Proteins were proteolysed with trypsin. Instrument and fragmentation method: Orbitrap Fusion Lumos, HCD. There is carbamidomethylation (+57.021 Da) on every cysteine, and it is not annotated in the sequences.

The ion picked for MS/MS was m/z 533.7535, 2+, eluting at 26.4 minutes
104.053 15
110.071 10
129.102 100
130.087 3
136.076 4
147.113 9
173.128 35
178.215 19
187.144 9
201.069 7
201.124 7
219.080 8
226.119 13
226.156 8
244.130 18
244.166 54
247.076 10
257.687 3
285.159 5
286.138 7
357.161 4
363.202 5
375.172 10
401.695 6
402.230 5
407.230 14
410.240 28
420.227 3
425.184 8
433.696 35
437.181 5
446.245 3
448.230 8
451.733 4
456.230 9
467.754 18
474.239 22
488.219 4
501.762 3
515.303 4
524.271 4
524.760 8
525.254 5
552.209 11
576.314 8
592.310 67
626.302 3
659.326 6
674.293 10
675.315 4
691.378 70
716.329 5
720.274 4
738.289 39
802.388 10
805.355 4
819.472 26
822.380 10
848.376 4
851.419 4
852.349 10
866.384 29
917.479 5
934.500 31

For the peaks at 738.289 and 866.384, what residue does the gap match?
That is a gap of 128.095, so it matches lysine (K) (residue mass 128.095).

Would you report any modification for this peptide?
Yes, it carries oxidation on M8.

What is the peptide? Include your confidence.
TVKWDRDM[+15.9949] [95%]

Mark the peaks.
437.181,y(3)+
552.209,y(4)+
738.289,y(5)+
866.384,y(6)+
433.696,y(6)++
201.124,b(2)+
515.303,b(4)+
674.293,y(5)-CH4SO+
720.274,y(5)-H2O+
802.388,y(6)-CH4SO+
848.376,y(6)-H2O+
401.695,y(6)-CH4SO++
425.184,y(6)-NH3++
173.128,a(2)+
104.053,immonium M
Likely also present: MDKVGQYPK, charge 2, m/z 533.27; its peaks: y(1)+ 147.113, y(2)+ 244.166, b(2)+ 247.076, b(3)+ 375.172, y(3)+ 407.230, b(4)+ 474.239, y(5)+ 592.310, y(6)+ 691.378, y(7)+ 819.472, b(7)+ 822.380, y(8)+ 934.500